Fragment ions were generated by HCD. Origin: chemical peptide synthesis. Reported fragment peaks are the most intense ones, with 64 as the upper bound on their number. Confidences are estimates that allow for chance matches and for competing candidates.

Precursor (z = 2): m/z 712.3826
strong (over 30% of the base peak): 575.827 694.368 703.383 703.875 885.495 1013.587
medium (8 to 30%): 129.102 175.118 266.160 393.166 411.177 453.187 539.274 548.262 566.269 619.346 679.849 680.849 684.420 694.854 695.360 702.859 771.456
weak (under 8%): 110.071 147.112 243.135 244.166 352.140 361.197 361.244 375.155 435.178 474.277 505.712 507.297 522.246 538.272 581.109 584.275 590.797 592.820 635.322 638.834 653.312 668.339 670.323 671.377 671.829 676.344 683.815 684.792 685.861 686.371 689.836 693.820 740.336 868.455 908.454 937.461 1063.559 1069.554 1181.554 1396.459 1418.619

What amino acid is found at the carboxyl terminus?
That is arginine (R).

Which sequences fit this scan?
WSHKNSPIIWR
Confidence: firm

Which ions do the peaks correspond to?
H immonium 110.071
y1 175.118
internal HK 266.160
y2 361.197
b3-H2O 393.166
b3 411.177
y3 474.277
y8²⁺ 507.297
b4-NH3 522.246
b4 539.274
y9²⁺ 575.827
y10²⁺ 619.346
b5 653.312
y5 684.420
parent-H2O²⁺ 703.383
parent-NH3²⁺ 703.875
b6 740.336
y6 771.456
y7-NH3 868.455
y7 885.495
y8 1013.587
b9 1063.559